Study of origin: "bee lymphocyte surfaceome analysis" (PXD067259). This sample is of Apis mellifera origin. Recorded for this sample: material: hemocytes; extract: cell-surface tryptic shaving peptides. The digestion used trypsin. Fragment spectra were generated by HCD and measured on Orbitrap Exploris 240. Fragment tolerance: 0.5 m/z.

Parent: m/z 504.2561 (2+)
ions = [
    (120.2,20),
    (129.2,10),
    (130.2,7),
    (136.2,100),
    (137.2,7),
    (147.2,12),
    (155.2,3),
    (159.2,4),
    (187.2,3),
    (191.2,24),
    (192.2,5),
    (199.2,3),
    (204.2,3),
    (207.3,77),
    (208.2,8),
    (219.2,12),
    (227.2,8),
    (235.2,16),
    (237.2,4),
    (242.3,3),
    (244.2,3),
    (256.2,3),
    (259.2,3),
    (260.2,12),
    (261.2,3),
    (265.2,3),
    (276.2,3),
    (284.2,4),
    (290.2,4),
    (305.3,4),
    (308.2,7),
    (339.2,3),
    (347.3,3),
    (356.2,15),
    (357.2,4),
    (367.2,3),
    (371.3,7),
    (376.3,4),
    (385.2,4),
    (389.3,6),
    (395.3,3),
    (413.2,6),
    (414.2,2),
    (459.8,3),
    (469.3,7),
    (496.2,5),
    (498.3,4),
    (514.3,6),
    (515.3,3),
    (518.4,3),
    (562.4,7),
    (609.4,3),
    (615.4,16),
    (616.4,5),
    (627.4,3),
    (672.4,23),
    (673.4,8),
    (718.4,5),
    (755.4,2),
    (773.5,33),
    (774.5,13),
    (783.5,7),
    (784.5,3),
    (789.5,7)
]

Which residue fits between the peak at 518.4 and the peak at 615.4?
A residue mass of 97.1, that of proline (P), matches the observed gap of 97.0.

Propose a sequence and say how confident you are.
AYTGPEELK
Certainty: 99%
Also possible: none

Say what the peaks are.
y1-18 129.2 | Imm-Y 136.2 | y1 147.2 | a2 207.3 | b2 235.2 | y2 260.2 | y3-18 371.3 | y3 389.3 | y4 518.4 | y5 615.4 | y5 isotope 616.4 | y6 672.4 | y6 isotope 673.4 | y7-18 755.4 | y7 773.5 | y7 isotope 774.5

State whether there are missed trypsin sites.
Zero.

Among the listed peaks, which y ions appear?
y1, y2, y3, y4, y5, y6 and y7.

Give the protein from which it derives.
Malate dehydrogenase (408950, A0A7M7R6T1), residues 82 to 90.